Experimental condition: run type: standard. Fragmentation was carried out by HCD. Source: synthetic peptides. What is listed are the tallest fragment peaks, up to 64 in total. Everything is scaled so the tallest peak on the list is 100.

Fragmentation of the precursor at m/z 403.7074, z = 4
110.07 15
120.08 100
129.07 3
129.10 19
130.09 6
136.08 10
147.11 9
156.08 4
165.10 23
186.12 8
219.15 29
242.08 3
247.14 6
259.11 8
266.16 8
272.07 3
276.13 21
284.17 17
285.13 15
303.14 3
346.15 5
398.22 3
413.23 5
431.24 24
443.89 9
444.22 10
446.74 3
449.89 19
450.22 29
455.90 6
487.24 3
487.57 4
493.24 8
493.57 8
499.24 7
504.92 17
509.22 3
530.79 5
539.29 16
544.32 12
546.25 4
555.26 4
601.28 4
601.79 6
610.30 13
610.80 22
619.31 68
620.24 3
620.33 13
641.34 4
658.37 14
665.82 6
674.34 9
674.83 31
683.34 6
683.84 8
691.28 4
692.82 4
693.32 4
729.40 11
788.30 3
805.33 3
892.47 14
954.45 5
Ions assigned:
147.11,y1 +K
284.17,y2 +H
431.24,y3 +F
544.32,y4 +I
658.37,y5 +N
729.40,y6 +A
892.47,y7 +Y
446.74,y7(2+)
539.29,y9(2+) +GK
619.31,y10(2+) +C[+57.0215]
683.34,y11(2+) +Q
455.90,y11(3+)
504.92,y12(3+) +F
247.14,b2 +VF
954.45,b8
129.10,y1-H2O
130.09,y1-NH3
266.16,y2-H2O
413.23,y3-H2O
641.34,y5-NH3
530.79,y9-NH3(2+)
610.80,y10-NH3(2+)
674.83,y11-NH3(2+)
219.15,a2
186.12,GK internal
276.13,FQ internal
285.13,FH internal
346.15,C[+57.0215]GK internal
398.22,IFH internal
509.22,C[+57.0215]GKY internal
110.07,immonium H
120.08,immonium F
136.08,immonium Y
683.84,y11(2+) M+1
Peptide: VFQC[+57.0215]GKYANIFHK
Assignment confidence: almost certain, 99%
Chemical formula: C75H110N20O18S | Calculated monoisotopic mass: 1610.8028 Da | Bonds covered: 11 of 12 | Stretches of unproven order: G5-K6